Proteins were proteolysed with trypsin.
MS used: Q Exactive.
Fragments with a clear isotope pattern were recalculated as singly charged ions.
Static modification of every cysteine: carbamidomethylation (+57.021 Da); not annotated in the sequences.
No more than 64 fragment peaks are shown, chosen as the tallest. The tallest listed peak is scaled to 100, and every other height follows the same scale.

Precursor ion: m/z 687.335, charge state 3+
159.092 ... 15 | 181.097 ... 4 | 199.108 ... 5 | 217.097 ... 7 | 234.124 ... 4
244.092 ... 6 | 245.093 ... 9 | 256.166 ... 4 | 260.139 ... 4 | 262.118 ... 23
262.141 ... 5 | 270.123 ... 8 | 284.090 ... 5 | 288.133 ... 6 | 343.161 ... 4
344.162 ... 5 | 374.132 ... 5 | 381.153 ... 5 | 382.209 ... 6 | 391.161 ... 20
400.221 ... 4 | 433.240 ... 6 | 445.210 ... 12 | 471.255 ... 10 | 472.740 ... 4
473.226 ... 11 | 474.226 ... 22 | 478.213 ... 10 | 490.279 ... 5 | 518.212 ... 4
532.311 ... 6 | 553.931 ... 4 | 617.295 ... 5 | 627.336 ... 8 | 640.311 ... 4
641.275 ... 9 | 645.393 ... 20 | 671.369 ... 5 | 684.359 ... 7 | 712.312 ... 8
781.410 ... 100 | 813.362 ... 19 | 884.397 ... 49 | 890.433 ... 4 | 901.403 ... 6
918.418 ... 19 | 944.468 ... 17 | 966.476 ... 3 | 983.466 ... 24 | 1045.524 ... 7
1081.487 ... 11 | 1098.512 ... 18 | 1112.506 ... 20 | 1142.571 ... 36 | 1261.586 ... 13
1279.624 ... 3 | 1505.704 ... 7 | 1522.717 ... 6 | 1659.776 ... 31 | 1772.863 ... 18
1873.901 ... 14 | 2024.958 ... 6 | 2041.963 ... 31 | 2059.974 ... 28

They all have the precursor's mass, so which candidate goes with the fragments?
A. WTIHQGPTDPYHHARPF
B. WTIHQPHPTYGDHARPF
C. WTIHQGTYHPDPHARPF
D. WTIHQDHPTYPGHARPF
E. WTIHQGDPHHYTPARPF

Choice D, WTIHQDHPTYPGHARPF.

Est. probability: 99%
Marked peaks:
159.092: immonium W
181.097: internal PT-H2O
199.108: internal PT
244.092: internal QD
260.139: a2
270.123: b2-H2O
288.133: b2
381.153: internal HQD
472.740: y8^2
490.279: y4
518.212: internal HQDH
553.931: y14^3
627.336: y5
640.311: y11^2
684.359: y6
781.410: y7
890.433: b15-H2O^2
901.403: b7-NH3
918.418: b7
944.468: y8
1045.524: y9
1098.512: b9-H2O
1142.571: y10
1261.586: b10-H2O
1279.624: y11
1505.704: y13-NH3
1522.717: y13
1659.776: y14
1772.863: y15
1873.901: y16
2059.974: prec